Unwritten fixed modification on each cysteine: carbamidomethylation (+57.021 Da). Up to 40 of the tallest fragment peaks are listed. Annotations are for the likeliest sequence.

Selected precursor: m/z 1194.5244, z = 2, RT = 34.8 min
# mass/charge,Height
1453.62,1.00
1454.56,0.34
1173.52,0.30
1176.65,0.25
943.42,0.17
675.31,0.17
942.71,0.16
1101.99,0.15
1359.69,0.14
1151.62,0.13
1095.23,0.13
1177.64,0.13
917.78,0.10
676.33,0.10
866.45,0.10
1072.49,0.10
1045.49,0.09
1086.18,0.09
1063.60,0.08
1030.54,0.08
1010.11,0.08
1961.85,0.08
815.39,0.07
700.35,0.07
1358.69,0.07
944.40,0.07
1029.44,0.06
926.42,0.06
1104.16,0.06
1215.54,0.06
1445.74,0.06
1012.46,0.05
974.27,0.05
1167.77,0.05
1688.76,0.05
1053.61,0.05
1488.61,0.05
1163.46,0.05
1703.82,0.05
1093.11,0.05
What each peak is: 700.35 is y6 | 815.39 is y7 +D | 943.42 is y8 +Q | 1072.49 is y9 +E | 1173.52 is y10 +T | 1359.69 is y12 +SV | 1488.61 is y13 +E | 1703.82 is y15 +SQ | 1961.85 is y18 +SGN | 1045.49 is y19²⁺ +Q | 1101.99 is y20²⁺ +L | 1029.44 is b10 | 1215.54 is b12 +SV | 1445.74 is b14 +TE | 1688.76 is b16 +QD | 1010.11 is b19²⁺ +SKD | 1053.61 is b20²⁺ +S | 1104.16 is b21²⁺ +T | 926.42 is y8-NH3 | 1093.11 is y20-H2O²⁺ | 1012.46 is b10-NH3 | 1095.23 is b21-H2O²⁺ | 944.40 is y8 isotope
Assignment: NALQSGNSQESVTEQDSKDSTY
Confidence in the match: almost certain
Mods: none
Chemical formula: C95H150N28O44
Theoretical neutral mass: 2387.0361 Da
Precursor mass error: -0.8 ppm
Intensity explained: 41%
Bond coverage: 14 of 21
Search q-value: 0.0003
Precursor neutral mass: 2387.034 Da
Peptide ends: one end was not made by the enzyme
Order not shown by the fragments: N1-A2, S5-N7, S8-Q9, S11-V12, S17-D19

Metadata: Species: Homo sapiens. Recorded for this sample: method: Orbitrap Fusion Lumos, chymotrypsin digest, CID. Protein cleavage by chymotrypsin. The data were collected using CID fragmentation. Fragments were measured at unit resolution, so match them within 0.5 m/z.